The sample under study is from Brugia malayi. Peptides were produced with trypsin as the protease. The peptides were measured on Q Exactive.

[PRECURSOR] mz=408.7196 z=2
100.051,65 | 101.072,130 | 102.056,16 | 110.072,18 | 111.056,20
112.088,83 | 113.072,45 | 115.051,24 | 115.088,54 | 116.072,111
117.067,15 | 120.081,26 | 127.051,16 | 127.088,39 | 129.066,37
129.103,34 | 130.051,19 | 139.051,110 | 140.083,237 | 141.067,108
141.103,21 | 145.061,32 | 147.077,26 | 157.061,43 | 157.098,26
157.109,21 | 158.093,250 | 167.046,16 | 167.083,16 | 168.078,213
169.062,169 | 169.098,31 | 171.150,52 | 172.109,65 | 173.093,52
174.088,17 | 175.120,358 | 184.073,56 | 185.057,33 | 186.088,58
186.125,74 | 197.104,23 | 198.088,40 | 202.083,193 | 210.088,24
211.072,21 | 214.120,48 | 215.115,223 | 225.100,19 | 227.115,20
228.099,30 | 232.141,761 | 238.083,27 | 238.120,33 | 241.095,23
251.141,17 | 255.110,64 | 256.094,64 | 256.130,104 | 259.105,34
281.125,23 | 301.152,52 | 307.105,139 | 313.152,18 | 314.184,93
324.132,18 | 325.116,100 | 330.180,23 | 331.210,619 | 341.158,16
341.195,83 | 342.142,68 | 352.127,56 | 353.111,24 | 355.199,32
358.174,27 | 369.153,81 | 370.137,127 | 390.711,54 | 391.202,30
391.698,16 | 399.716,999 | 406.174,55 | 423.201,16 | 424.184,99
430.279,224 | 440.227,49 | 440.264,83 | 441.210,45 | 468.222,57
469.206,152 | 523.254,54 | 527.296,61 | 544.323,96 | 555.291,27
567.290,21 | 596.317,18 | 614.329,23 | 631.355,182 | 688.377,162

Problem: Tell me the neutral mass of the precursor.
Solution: It comes to 815.425 Da, via (m/z − 1.00728) × 2.

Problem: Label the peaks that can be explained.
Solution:
a1 101.07
Imm-R-17 112.09
int(GS-28) 117.07
int(GS-18) 127.05
int(VG-28) 129.10
int(GS) 145.06
int(VG) 157.10
y1-18 157.11
a2 158.09
b2-18 168.08
b2-17 169.06
int(SN-28) 174.09
y1 175.12
int(SN-18) 184.07
b2 186.09
int(NV-28) 186.13
int(SN) 202.08
int(NV) 214.12
y2-17 215.12
y2 232.14
int(GSN-18) 241.10
b3-18 255.11
b3-17 256.09
int(GSN) 259.11
int(SNV) 301.15
y3-17 314.18
y3 331.21
int(GSNV) 358.17
b4-18 369.15
b4-17 370.14
prec-18^2+ 399.72
y4 430.28
b5-18 468.22
b5-17 469.21
y5-17 527.30
y5 544.32
b6-18 567.29
y6-17 614.33
y6 631.36
y7 688.38

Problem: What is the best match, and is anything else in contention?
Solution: QGSNVVGR, probability 99%

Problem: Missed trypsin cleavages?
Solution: No site was missed.

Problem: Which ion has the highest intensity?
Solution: m/z 399.716 represents prec-18^2+, namely the whole peptide after loss of water.